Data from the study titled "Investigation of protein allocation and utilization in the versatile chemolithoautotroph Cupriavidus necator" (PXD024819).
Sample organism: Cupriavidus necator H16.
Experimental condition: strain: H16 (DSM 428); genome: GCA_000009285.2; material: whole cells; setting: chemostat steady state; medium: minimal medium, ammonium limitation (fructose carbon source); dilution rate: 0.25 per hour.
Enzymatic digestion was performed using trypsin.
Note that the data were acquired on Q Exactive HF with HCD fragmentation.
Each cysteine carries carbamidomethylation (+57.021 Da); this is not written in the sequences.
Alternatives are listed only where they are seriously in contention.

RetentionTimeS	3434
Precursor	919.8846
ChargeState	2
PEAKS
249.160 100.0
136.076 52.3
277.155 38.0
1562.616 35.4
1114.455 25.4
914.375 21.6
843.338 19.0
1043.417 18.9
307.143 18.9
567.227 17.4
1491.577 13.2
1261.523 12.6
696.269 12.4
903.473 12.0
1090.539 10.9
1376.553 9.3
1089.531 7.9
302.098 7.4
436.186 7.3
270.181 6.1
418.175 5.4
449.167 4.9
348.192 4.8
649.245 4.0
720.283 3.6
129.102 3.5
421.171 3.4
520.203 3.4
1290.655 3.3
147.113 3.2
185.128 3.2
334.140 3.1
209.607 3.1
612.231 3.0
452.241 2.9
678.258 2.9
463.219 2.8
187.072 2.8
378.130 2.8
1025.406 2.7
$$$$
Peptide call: YIADDFAEAFEMECK
Posterior probability: 99%
Close rivals: -
Mods: only the fixed ones; Calculated monoisotopic mass: 1837.7539 Da; Intensity explained: 88%; Backbone bonds with an ion: 13 of 14; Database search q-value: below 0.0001; Neutral mass: 1837.755 Da; Order taken from the database: Y1-I2
Peak annotations: 147.113 [y1] | 307.143 [y2] | 436.186 [y3] | 567.227 [y4] | 696.269 [y5] | 843.338 [y6] | 914.375 [y7] | 1043.417 [y8] | 1114.455 [y9] | 1261.523 [y10] | 1376.553 [y11] | 1491.577 [y12] | 1562.616 [y13] | 277.155 [b2] | 348.192 [b3] | 463.219 [b4] | 129.102 [y1-H2O] | 418.175 [y3-H2O] | 678.258 [y5-H2O] | 1025.406 [y8-H2O] | 249.160 [a2] | 185.128 [IA internal] | 187.072 [AD internal] | 302.098 [ADD internal] | 334.140 [DFA internal] | 378.130 [DDF internal] | 449.167 [ADDF internal] | 136.076 [Y immonium]